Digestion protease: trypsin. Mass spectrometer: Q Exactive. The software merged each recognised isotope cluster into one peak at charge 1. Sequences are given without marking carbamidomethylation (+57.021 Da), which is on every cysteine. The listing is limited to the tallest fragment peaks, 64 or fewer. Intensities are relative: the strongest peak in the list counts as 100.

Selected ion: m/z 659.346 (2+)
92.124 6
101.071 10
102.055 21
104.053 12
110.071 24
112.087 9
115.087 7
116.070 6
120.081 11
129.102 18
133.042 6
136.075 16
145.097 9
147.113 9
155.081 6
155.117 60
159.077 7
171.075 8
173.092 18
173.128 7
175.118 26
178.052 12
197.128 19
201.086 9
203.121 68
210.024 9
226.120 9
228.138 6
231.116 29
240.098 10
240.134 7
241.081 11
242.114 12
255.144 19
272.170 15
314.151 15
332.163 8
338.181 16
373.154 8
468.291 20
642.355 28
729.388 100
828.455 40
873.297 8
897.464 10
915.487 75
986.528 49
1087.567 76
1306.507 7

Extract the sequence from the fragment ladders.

With a charge of 2+, the precursor at m/z 659.346 amounts to 1316.677 Da as a neutral molecule.

We read the y series from the C-terminus, starting from water plus a proton (19.018):
y1 175.118: +156.100 = R
y2 272.170: +97.052 = P
y4 468.291: +196.121 = perhaps P + V (order unknown)
y6 642.355: +174.064 = maybe S + S
y7 729.388: +87.033 = S
y8 828.455: +99.067 = V
y9 915.487: +87.032 = S
y10 986.528: +71.041 = A
y11 1087.567: +101.039 = T
Step from the final y ion to the whole peptide (MH+): 230.12 = perhaps M + V (order unknown)

b series | from N-terminus | start H+ (1.007):
b2 231.116: +230.109 = perhaps E + T, or M + V (order unknown)
b3 332.163: +101.047 = T

Reading, N- to C-terminus: [230.109 Da]TASVS[174.064 Da][196.121 Da]PR (unresolved stretches are given as masses).

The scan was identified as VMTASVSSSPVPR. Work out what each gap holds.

230.109 Da is VM, whose residues add up to 230.109.
174.064 Da is SS, whose residues add up to 174.064.
196.121 Da is PV, whose residues add up to 196.121.
Peptide mass: 1316.676 Da (calculated).

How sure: 99%
Peak labels: 104.05 (imm. M), 112.09 (imm. R-NH3), 145.10 (TA-CO internal), 155.08 (TA-H2O internal), 159.08 (AS internal), 173.09 (TA internal), 175.12 (y1), 197.13 (PV internal), 203.12 (a2), 231.12 (b2), 255.14 (y2-NH3), 272.17 (y2), 314.15 (b3-H2O), 332.16 (b3), 468.29 (y4), 642.36 (y6), 729.39 (y7), 828.46 (y8), 915.49 (y9), 986.53 (y10), 1087.57 (y11)